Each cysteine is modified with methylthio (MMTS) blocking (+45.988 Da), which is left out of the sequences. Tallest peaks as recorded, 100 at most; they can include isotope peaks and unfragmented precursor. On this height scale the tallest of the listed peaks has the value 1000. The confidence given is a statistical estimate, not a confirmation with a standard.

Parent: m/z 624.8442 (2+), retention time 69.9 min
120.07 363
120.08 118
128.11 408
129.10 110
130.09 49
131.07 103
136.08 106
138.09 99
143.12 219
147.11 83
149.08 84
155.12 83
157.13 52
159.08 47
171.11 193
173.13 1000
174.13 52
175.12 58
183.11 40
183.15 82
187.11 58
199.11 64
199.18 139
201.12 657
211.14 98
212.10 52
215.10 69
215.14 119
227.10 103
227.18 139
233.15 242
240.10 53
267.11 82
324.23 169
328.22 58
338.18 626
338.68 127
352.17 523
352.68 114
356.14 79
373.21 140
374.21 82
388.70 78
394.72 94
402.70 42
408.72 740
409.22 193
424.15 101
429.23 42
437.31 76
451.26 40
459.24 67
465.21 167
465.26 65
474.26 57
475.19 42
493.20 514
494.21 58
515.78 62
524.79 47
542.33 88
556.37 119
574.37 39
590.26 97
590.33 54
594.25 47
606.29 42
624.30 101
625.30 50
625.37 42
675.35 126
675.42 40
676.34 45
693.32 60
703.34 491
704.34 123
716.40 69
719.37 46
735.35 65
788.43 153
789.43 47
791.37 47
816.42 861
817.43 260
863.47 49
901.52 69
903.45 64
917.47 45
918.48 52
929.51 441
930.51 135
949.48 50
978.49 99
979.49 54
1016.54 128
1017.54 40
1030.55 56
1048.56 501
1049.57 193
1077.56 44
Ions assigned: y1 (120.07), y2 (233.15), y5 (556.37), y9 (1048.56), y9 2+ (524.79), b2 (201.12), b6 (693.32), b8 (903.45), b9 (1016.54), y2-H2O (215.14), y3-H2O (328.22), y6-H2O (675.42), y9-H2O (1030.55), y9-H2O 2+ (515.78), b2-H2O (183.11), a2 (173.13), int PIL (324.23), int PEE (356.14), int PILL (437.31), int PEEH (493.20), int PEEHP (590.26), int PEEHPI (703.34), a2 isotope (174.13), int PEEH isotope (494.21), int PEEHPI isotope (704.34), b9 isotope (1017.54), y9 isotope (1049.57)
Assignment: VTPEEHPILLT, 99%
PTMs: none; Precursor error: -1.8 ppm; Matched intensity: 37%; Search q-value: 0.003; Termini: one end was not made by the enzyme; Order not shown by the fragments: V1-T2, P3-H6, P7-I8

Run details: In terms of species, the sample is from Marchantia polymorpha. Peptides were generated by digestion with trypsin. Spectra were acquired by HCD fragmentation; the instrument was Orbitrap Exploris 480.